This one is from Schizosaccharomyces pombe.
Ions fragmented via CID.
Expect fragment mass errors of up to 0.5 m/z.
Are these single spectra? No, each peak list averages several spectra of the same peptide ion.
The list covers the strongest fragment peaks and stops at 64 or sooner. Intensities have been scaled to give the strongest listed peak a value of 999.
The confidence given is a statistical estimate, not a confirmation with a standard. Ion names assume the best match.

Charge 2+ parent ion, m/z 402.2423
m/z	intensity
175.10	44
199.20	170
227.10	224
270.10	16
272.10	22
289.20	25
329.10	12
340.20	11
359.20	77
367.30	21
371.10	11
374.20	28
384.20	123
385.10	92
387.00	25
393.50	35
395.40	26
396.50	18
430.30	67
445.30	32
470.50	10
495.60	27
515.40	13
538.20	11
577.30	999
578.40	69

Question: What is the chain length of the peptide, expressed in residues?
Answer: The peptide has 7 residues.

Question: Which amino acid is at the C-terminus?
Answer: The residue is arginine (R).

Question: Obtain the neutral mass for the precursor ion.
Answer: 802.470 Da, calculated as (m/z − 1.00728) × 2.

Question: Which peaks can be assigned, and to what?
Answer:
y_1 175.10
y_3 359.20
y_4 430.30
y_5 577.30
y_5(2+) 289.20
b_2 227.10
b_3 374.20
b_4 445.30
a_2 199.20
y_5 13C 578.40

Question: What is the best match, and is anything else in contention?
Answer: LIFAPSR
Chance of being right: 95%

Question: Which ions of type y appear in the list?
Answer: y1, y3, y4 and y5.